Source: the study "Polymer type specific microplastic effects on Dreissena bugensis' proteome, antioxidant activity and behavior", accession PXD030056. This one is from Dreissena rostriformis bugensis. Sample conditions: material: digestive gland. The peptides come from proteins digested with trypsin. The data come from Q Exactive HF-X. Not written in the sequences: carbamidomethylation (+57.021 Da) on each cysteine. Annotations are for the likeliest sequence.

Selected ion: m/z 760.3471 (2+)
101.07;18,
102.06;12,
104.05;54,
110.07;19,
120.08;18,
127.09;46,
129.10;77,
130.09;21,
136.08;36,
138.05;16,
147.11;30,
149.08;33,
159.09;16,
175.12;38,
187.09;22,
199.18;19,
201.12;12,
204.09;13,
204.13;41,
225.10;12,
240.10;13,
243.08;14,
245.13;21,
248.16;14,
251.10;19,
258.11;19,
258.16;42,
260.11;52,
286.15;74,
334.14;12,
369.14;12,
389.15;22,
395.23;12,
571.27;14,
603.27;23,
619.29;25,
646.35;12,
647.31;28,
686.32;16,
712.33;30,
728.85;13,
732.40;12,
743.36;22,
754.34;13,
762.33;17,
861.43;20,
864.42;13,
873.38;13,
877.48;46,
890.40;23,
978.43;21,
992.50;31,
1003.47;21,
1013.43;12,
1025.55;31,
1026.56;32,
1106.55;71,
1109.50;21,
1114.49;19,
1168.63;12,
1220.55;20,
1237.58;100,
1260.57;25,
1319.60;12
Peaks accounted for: 147.11 = y1 +K | 248.16 = y2 +T | 395.23 = y3 +F | 647.31 = y5 +HD | 762.33 = y6 +D | 890.40 = y7 +Q | 1003.47 = y8 +L | 1260.57 = y10 +EQ | 260.11 = b2 +MQ | 389.15 = b3 +E | 873.38 = b7 | 129.10 = y1-H2O | 130.09 = y1-NH3 | 686.32 = y11-NH3++ | 243.08 = b2-NH3 | 101.07 = Q immonium | 102.06 = E immonium | 104.05 = M immonium | 110.07 = H immonium | 120.08 = F immonium
Best match: MQEQLQDHDFTK [99%]
Theoretical neutral mass: 1518.6773 Da | Mass error: +1.5 ppm | Intensity explained: 31% | Protein: Achaete scute target 1 (DPMN_089034, A0A9D4KXE8) | Precursor neutral mass: 1518.680 Da